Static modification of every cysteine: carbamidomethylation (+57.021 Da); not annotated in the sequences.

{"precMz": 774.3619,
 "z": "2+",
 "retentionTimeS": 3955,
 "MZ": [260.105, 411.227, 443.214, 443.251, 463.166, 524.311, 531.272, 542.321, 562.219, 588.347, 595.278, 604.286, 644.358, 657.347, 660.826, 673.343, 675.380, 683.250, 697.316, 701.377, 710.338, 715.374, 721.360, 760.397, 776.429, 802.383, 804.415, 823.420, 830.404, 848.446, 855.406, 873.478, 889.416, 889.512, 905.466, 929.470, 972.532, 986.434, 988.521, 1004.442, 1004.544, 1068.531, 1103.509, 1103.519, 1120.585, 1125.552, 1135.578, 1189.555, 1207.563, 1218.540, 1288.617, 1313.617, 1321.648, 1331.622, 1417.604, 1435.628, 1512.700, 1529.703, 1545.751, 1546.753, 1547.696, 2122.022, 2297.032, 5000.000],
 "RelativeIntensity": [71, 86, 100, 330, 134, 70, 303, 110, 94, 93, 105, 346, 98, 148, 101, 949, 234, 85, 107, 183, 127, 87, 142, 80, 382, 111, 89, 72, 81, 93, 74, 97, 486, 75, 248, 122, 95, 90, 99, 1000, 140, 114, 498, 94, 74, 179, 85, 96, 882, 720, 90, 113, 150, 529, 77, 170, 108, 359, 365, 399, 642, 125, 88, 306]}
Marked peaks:
260.105 → b2+
463.166 → b4-NH3+
531.272 → y4+
644.358 → y5+
683.250 → b6-NH3+
701.377 → y6+
710.338 → y12++
848.446 → y7+
905.466 → y8+
1068.531 → y9+
1125.552 → y10+
1288.617 → y11+
Leading candidate: QMYGYGFGLPVCR - good, 90%
Mods: only the fixed ones
Elemental formula: C70H102N18O18S2
Monoisotopic mass: 1546.7061 Da
Explained intensity: 13%
Cleavages seen: 9 of 12
Measured neutral mass: 1546.709 Da
Residues whose order the peaks leave open: P10-R13
Another precursor seems to contribute: TLLDVDSEPWNTR (2+), giving b4+ 443.251, b5+ 542.321, b6+ 657.347, y5+ 673.343, y6+ 802.383, y7+ 889.416, y8+ 1004.442, y9+ 1103.509, y10+ 1218.540, y11+ 1331.622

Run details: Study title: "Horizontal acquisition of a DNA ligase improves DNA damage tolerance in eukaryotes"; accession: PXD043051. Origin (species): Adineta vaga. Recorded for this sample: material: whole animal soluble protein extract. Digestion was done with trypsin. Which instrument? timsTOF Pro.